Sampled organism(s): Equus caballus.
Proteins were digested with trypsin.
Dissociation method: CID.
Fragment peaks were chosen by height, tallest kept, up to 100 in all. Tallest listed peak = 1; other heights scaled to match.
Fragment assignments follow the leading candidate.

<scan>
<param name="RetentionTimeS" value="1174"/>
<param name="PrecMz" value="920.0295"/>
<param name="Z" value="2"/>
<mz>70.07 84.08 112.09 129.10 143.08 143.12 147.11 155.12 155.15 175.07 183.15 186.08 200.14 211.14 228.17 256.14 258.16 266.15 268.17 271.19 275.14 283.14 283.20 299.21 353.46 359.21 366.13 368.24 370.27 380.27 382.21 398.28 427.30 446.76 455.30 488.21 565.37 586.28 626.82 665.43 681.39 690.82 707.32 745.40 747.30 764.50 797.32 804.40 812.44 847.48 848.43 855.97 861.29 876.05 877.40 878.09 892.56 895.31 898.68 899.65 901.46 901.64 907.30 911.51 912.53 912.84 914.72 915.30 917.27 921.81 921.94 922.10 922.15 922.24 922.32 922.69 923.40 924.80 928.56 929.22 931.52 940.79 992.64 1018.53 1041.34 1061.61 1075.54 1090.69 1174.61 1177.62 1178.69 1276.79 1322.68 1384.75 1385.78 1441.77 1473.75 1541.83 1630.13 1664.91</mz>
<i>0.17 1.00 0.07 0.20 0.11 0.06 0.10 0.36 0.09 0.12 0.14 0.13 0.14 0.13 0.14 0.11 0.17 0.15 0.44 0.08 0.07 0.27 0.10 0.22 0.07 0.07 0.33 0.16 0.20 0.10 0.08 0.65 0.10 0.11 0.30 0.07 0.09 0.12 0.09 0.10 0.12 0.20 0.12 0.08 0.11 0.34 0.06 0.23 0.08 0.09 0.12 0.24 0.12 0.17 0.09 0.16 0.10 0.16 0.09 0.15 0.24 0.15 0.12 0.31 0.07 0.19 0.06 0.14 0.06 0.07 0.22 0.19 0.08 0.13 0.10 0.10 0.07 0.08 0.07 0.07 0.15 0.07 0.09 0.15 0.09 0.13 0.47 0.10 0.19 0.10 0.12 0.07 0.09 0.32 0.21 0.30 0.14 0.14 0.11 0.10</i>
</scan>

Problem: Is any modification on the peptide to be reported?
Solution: No, there is none to report.

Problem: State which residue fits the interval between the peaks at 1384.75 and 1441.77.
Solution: The gap amounts to 57.02; the matching residue is glycine (G) at residue mass 57.02.

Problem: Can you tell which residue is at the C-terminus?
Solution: Arginine [R].

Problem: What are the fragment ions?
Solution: 848.43 y8 | 1018.53 y10 | 1075.54 y11 | 1174.61 y12 | 1384.75 y14 | 1441.77 y15 | 855.97 y18 2+ | 200.14 b2 | 299.21 b3 | 398.28 b4 | 455.30 b5 | 665.43 b7 | 764.50 b8 | 892.56 b10 | 1090.69 b12 | 1664.91 b18 | 911.51 parent-NH3 2+ | 84.08 Imm-K-NH3

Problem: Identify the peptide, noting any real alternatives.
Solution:
  KAVVGPLVGAVVQGTNSSR [high, 99%]

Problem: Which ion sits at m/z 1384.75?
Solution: Ion y14 is the peak at m/z 1384.75: the last 14 residues (PLVGAVVQGTNSSR), charge 1+.

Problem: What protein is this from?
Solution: glycerol kinase (GK2, F6UEE0), residues 6 to 24.

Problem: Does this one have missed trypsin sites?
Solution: 1; cleavage was missed after K1.